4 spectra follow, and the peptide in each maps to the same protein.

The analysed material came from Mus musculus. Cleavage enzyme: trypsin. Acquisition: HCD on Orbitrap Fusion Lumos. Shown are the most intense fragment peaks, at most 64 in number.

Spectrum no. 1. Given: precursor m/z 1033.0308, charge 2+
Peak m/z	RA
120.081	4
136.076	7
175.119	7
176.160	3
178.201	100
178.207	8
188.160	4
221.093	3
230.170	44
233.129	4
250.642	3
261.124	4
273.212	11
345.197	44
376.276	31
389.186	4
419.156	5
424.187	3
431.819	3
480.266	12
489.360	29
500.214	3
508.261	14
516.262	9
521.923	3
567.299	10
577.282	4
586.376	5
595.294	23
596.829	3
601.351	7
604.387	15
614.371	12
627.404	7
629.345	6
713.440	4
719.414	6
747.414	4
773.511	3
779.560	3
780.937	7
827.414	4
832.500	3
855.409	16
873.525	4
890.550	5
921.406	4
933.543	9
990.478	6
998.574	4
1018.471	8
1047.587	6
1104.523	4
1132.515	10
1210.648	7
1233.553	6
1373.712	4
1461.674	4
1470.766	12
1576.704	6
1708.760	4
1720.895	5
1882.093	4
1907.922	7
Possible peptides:
- [TMT6plex]-N[Deamidated]YSPYYNTIDDLK[TMT6plex] | 99%
Marked peaks:
136.076 imm Y
230.170 intact tag
233.129 internal PY-28
261.124 internal PY
345.197 b1
376.276 y1
424.187 internal PYY
480.266 a2
489.360 y2
508.261 b2
567.299 a3
577.282 b3-18
586.376 y3-18
595.294 b3
596.829 y8-18^2+
604.387 y3
719.414 y4
827.414 a5
832.500 y5
855.409 b5
933.543 y6
990.478 a6
1018.471 b6
1047.587 y7
1104.523 a7
1132.515 b7
1210.648 y8
1233.553 b8
1373.712 y9
1461.674 b10
1470.766 y10
1576.704 b11

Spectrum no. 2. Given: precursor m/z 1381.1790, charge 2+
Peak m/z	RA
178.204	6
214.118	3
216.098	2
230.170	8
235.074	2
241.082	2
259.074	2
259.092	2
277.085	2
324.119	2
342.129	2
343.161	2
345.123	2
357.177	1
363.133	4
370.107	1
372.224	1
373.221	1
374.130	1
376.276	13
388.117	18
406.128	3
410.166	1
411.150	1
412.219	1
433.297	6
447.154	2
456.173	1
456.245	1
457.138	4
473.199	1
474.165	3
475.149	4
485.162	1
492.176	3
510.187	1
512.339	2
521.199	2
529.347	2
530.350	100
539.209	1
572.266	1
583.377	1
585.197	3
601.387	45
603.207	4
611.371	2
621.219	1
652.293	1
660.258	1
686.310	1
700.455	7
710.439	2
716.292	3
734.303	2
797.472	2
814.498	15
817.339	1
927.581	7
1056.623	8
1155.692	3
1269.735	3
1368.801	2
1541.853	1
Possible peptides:
- EEM[Oxidation]SQLTGQNSGDVNVEINVAPGK[TMT6plex] | 99%
Marked peaks:
214.118 internal VN
216.098 internal SQ
230.170 intact tag
235.074 internal M[Oxidation]S
241.082 b2-18
259.074 internal EM[Oxidation]-18
259.092 b2
277.085 internal EM[Oxidation]
342.129 b3-64
343.161 internal NVE
345.123 internal M[Oxidation]SQ-18
357.177 internal EIN
363.133 internal M[Oxidation]SQ
374.130 internal NSGD
376.276 y1
388.117 b3-18
406.128 b3
433.297 y2
456.245 internal NVEI
475.149 b4-18
492.176 internal EM[Oxidation]SQ
512.339 y3-18
530.350 y3
583.377 y4-18
601.387 y4
603.207 b5-18
621.219 b5
700.455 y5
716.292 b6-18
734.303 b6
797.472 y6-17
814.498 y6
817.339 b7-18
927.581 y7
1056.623 y8
1155.692 y9
1269.735 y10
1368.801 y11

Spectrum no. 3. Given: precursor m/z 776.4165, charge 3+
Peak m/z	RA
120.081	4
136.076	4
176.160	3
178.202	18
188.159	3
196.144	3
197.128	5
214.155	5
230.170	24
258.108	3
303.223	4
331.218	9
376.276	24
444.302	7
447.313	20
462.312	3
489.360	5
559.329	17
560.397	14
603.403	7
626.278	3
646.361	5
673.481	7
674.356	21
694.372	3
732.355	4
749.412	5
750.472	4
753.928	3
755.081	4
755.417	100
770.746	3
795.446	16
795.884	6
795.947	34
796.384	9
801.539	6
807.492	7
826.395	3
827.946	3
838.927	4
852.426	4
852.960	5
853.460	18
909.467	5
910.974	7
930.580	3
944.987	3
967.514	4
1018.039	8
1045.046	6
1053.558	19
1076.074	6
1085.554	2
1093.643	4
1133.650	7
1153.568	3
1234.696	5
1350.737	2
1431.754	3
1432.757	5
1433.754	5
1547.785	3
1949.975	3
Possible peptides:
- [TMT6plex]-TLN[Deamidated]DM[Oxidation]RQEYEQLIAK[TMT6plex] | 99%
Marked peaks:
136.076 imm Y
230.170 intact tag
303.223 a1
331.218 b1
376.276 y1
444.302 b2
447.313 y2
559.329 b3
560.397 y3
646.361 a4
673.481 y4
674.356 b4
753.928 y10^2+
755.081 precursor-64^3+
770.746 precursor-17^3+
801.539 y5
930.580 y6
1093.643 y7
1350.737 y9

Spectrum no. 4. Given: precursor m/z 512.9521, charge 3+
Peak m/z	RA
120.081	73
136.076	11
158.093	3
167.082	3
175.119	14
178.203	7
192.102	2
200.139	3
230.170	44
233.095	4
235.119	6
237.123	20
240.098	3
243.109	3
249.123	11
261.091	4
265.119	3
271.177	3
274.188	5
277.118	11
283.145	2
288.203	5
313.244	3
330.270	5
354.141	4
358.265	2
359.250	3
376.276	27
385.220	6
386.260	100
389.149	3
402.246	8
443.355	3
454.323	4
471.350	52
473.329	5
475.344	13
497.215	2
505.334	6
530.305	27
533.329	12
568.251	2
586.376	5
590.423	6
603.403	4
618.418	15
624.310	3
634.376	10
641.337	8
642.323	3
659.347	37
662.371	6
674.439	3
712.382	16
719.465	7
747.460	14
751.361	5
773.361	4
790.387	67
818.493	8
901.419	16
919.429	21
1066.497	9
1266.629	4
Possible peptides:
- IK[TMT6plex]FEMEQNLR | 99%
Marked peaks:
120.081 imm F
158.093 y1-17
175.119 y1
230.170 intact tag
233.095 internal EM-28
243.109 internal QN
249.123 internal FE-28
261.091 internal EM
271.177 y2-17
277.118 internal FE
288.203 y2
385.220 y3-17
389.149 internal MEQ
402.246 y3
443.355 a2
454.323 b2-17
471.350 b2
505.334 internal K[TMT6plex]F
530.305 y4
590.423 a3
618.418 b3
634.376 internal K[TMT6plex]FE
641.337 y5-18
642.323 y5-17
659.347 y5
712.382 y9^2+
719.465 a4
747.460 b4
773.361 y6-17
790.387 y6
901.419 y7-18
919.429 y7
1066.497 y8

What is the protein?
Keratin, type I cytoskeletal 9 (KRT9, P35527, Homo sapiens).

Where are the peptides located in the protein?
NYSPYYNTIDDLK (200-212), IKFEMEQNLR (241-250), EEMSQLTGQNSGDVNVEINVAPGK (294-317), TLNDMRQEYEQLIAK (322-336).

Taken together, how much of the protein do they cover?
Of the 623 residues in the protein, the peptides cover 62, or 10%.